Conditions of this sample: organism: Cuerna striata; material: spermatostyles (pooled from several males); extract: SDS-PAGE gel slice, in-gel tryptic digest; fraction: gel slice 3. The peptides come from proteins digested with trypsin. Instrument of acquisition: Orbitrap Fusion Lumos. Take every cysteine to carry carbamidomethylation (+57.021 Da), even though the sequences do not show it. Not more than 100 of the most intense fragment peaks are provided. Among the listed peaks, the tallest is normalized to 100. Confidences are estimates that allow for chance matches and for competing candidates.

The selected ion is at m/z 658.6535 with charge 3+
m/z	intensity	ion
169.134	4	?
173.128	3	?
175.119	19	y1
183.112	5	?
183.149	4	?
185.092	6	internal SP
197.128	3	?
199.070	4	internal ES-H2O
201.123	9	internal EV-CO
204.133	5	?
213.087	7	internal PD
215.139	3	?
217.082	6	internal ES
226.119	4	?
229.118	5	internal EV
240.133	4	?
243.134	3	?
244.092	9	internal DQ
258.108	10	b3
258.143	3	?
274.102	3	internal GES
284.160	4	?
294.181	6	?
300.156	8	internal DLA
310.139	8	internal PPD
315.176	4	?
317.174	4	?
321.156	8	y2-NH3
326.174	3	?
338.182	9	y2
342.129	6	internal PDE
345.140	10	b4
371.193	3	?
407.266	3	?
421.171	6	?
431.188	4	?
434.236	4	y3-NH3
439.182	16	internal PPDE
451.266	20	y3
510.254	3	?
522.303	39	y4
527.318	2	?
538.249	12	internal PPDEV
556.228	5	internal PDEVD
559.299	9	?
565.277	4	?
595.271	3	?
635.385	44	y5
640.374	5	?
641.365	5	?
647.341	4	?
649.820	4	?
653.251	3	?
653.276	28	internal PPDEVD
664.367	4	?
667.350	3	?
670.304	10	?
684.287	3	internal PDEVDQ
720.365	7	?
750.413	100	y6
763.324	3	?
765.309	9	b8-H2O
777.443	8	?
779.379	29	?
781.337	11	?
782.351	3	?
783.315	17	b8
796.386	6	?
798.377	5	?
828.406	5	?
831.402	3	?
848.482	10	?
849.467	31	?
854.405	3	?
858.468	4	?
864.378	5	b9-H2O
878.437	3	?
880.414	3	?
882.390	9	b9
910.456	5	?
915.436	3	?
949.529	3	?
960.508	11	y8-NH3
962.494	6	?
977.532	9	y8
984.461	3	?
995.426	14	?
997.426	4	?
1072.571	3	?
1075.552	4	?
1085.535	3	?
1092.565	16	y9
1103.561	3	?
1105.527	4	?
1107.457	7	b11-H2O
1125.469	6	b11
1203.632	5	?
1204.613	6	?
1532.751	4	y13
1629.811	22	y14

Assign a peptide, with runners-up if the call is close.
AGESPPDEVDQVDLALYR (0.99)

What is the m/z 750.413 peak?
The m/z 750.413 peak is y6, meaning the last 6 residues (DLALYR), charge 1+.

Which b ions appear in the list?
b3, b4, b8, b9 and b11.

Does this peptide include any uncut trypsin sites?
Zero missed sites.

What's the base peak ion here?
Identity of m/z 750.413: y6 - the last 6 residues (DLALYR), charge 1+.